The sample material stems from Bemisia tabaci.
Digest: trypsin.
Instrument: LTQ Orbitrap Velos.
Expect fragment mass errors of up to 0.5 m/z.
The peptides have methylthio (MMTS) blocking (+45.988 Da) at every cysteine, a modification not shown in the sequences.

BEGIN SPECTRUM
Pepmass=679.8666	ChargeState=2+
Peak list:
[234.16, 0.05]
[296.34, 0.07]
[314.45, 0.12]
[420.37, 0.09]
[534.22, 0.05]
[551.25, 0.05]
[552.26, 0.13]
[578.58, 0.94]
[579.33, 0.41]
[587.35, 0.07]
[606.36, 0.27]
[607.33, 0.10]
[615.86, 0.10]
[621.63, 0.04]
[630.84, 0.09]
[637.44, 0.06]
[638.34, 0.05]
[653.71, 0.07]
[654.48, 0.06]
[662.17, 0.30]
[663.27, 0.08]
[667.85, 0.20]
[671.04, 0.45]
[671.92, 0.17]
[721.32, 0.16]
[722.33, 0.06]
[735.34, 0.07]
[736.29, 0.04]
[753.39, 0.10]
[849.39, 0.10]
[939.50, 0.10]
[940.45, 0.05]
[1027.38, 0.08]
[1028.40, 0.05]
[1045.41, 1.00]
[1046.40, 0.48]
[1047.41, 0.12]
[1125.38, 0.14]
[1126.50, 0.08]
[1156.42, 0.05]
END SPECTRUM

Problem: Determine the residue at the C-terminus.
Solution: The residue is lysine (K).

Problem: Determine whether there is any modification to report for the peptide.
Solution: No, nothing to report.

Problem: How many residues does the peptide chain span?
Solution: 13 amino acid residues.

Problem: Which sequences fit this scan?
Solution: GKQPVKDGESVSK
Conf.: 99%

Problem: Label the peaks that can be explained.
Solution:
* 234.16 = y2
* 420.37 = y4
* 606.36 = y6
* 721.32 = y7
* 849.39 = y8
* 1045.41 = y10
* 587.35 = y11^2
* 314.45 = b3
* 753.39 = b7
* 939.50 = b9
* 1125.38 = b11
* 1027.38 = y10-H2O
* 578.58 = y11-H2O^2
* 296.34 = b3-H2O
* 735.34 = b7-H2O
* 671.04 = precursor-H2O^2
* 607.33 = y6 M+1
* 722.33 = y7 M+1
* 940.45 = b9 M+1
* 1028.40 = y10-H2O M+1
* 1046.40 = y10 M+1
* 1126.50 = b11 M+1

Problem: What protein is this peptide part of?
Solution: vesicle-fusing ATPase (BEMITA_LOCUS4357, A0A9P0A6H9), residues 78 to 90.

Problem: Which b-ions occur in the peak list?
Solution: b3, b7, b9 and b11.

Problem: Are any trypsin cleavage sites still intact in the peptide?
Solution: Missed sites: 2, after K2 and K6.